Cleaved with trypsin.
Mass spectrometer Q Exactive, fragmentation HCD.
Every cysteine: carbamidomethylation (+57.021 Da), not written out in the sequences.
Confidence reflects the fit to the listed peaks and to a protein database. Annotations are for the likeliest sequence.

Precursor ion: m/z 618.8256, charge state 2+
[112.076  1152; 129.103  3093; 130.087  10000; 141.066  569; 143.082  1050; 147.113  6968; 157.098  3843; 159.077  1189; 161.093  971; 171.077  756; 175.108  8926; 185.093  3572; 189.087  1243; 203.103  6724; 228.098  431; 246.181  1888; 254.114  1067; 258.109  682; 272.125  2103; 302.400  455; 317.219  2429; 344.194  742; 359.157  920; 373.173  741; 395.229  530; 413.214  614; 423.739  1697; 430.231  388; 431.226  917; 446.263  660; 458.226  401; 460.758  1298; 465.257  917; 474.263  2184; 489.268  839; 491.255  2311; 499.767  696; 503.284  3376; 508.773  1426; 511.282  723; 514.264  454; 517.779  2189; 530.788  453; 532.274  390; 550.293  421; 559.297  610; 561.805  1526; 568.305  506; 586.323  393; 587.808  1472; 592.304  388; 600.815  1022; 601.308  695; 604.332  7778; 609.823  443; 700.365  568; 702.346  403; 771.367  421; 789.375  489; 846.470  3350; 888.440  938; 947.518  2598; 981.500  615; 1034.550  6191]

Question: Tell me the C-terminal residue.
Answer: K (lysine).

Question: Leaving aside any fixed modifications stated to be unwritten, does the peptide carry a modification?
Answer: Yes. Modification(s): a diglycine remnant of ubiquitin on K5.

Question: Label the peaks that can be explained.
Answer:
y1 +K	147.113
y2 +V	246.181
y3 +A	317.219
y4 +E	446.263
y5 +G	503.284
y6 +T	604.332
y7 +K(+114.04)	846.470
y7²⁺	423.739
y8 +T	947.518
y8²⁺	474.263
y9 +S	1034.550
y9²⁺	517.779
y10²⁺ +T	568.305
b2 +TT	203.103
y1-H2O	129.103
y1-NH3	130.087
y6-H2O	586.323
y8-H2O²⁺	465.257
y9-H2O²⁺	508.773
y10-H2O²⁺	559.297
b2-H2O	185.093
b3-H2O	272.125
b4-H2O	373.173
a2	175.108
precursor-H2O²⁺	609.823
internal TG-H2O	141.066
internal TG	159.077
internal TS-CO	161.093
internal TS-H2O	171.077
internal TS	189.087
internal GEA	258.109
internal TK(+114.04)	344.194
internal TGEA	359.157
internal STK(+114.04)-H2O	413.214
internal STK(+114.04)	431.226
internal TSTK(+114.04)	532.274

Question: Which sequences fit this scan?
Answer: TTSTK(+114.04)TGEAVK
Reliability: confident, 99%

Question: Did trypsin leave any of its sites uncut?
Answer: Count: 0.